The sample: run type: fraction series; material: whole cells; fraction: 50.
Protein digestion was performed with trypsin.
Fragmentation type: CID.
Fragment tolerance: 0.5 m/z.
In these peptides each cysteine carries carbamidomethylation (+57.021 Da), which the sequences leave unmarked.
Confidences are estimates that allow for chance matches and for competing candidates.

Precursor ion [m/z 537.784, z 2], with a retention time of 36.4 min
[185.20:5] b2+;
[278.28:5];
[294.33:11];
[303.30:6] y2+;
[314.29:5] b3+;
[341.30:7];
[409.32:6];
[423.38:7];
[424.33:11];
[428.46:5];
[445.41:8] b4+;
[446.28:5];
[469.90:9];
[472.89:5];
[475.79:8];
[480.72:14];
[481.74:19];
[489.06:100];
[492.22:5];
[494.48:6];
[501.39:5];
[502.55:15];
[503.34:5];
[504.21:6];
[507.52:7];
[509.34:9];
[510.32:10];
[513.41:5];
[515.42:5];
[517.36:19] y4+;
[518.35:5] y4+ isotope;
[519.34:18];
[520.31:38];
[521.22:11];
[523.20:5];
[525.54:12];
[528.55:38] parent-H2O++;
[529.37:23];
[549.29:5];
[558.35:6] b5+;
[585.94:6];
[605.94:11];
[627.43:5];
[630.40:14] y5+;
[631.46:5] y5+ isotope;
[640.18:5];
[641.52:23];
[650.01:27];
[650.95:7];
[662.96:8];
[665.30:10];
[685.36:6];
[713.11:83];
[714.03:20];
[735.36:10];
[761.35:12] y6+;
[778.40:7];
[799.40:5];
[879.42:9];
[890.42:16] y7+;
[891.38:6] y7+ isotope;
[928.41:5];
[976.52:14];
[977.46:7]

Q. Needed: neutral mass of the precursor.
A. Evaluating 2 × (m/z − 1.00728) gives 1073.553 Da.

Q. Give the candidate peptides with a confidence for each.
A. LAEMLDVQR, probability 99%

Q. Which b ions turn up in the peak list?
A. b2, b3, b4 and b5.

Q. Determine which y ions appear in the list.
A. y2, y4, y5, y6 and y7.

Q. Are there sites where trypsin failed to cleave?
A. Zero missed sites.

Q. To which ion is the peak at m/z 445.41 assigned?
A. m/z 445.41 corresponds to b4+, i.e. the first 4 residues (LAEM), charge 1+.